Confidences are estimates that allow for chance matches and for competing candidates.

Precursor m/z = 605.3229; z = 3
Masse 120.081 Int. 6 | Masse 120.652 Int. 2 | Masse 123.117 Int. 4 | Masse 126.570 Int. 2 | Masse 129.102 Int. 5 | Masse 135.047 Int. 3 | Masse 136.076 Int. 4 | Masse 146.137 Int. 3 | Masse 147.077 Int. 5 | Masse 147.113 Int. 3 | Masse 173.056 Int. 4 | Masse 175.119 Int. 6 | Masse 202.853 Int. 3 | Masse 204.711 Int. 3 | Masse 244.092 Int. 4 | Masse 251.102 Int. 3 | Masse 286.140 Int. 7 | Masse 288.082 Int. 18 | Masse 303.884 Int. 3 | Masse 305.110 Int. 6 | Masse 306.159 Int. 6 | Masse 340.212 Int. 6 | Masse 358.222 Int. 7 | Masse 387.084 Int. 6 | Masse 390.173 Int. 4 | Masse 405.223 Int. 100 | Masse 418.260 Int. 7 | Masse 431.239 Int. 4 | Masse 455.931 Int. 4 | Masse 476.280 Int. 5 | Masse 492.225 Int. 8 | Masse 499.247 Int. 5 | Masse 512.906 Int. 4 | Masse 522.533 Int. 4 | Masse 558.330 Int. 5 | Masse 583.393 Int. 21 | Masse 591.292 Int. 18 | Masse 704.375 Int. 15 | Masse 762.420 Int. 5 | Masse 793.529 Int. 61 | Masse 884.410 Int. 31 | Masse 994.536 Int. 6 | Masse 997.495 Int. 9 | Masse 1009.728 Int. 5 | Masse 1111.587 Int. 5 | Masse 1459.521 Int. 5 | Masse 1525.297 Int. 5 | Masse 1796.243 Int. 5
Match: SALREDPDIILVGEMR (90%)
PTMs: none
Calculated monoisotopic mass: 1812.9404 Da
Precursor mass error: +3.6 ppm
Bonds covered: 7 of 15
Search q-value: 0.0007
Organism: Candidatus Thiodictyon
Peaks accounted for: b8+ 884.41; y5+ 591.29; y6+ 704.38; b9+ 997.50; y4+ 492.23; VGE internal 286.14; y1+ 175.12; y2+ 306.16; b9++ 499.25

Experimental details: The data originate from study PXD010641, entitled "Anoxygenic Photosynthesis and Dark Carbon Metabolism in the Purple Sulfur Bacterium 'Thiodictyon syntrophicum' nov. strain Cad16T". Sample origin: Candidatus Thiodictyon syntrophicum str. Cad16. Digestion: trypsin. The spectra come from Q Exactive, and fragmentation was by HCD.